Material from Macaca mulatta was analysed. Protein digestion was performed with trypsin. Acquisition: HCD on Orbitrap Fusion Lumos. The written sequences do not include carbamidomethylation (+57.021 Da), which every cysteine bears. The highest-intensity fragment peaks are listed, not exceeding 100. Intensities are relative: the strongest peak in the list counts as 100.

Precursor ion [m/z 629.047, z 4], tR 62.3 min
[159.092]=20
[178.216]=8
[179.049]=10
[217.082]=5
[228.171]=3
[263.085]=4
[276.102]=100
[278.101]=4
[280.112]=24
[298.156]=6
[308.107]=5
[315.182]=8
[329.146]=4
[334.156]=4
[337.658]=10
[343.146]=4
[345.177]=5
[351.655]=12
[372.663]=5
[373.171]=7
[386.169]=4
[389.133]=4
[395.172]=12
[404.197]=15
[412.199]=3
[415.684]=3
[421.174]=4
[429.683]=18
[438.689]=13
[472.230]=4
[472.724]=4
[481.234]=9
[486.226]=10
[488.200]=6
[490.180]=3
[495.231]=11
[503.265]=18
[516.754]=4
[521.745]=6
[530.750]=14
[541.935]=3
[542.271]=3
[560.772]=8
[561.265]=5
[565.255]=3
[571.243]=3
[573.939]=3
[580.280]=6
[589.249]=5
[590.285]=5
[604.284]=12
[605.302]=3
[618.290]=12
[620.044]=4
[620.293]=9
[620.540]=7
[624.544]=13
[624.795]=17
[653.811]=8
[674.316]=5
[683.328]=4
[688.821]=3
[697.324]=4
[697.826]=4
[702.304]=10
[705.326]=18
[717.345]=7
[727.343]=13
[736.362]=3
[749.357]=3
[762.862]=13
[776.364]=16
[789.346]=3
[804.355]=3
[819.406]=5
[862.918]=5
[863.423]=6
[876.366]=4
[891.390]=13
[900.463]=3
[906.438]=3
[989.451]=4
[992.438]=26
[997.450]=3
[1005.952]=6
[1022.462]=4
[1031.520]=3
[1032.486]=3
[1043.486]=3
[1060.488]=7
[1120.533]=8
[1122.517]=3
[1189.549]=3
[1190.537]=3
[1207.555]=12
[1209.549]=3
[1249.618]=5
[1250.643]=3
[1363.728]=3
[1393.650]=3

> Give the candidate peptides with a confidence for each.
1. CFKEHSSLAFWKTDASDVKPC, 99%

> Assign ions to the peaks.
276.10 (y2), 992.44 (y9), 280.11 (a2), 159.09 (W immonium), 503.27 (y4), 429.68 (b7-18^2), 705.33 (y6), 624.80 (parent-17^4), 776.36 (y7), 404.20 (y3), 530.75 (b9^2), 762.86 (y13^2), 891.39 (y8), 438.69 (b7^2), 624.54 (parent-18^4), 727.34 (y12^2), 618.29 (y5), 395.17 (b6^2), 351.66 (b5^2), 604.28 (b10^2), 1207.56 (b10), 495.23 (b8^2), 486.23 (b8-18^2), 179.05 (y1), 702.30 (b5), 560.77 (y10^2), 653.81 (y11^2), 315.18 (internal WK), 1120.53 (y10), 373.17 (internal ASDV), 1060.49 (b9), 863.42 (y15^2 isotope), 1005.95 (b17^2), 521.75 (b9-18^2), 819.41 (y14^2), 308.11 (b2), 862.92 (y15^2), 217.08 (internal TD), 345.18 (internal KTD), 334.16 (internal FW), 697.83 (b11^2 isotope), 697.32 (b11^2), 386.17 (b6-18^2), 989.45 (b8), 876.37 (b7), 343.15 (b5-17^2), 389.13 (internal DASD), 1190.54 (b10-17), 997.45 (b17-17^2), 542.27 (internal FKEH), 1189.55 (b10-18), 228.17 (internal VK), 1393.65 (b11), 906.44 (y16^2)

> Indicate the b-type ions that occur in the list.
b2, b5, b6, b7, b8, b9, b10, b11 and b17.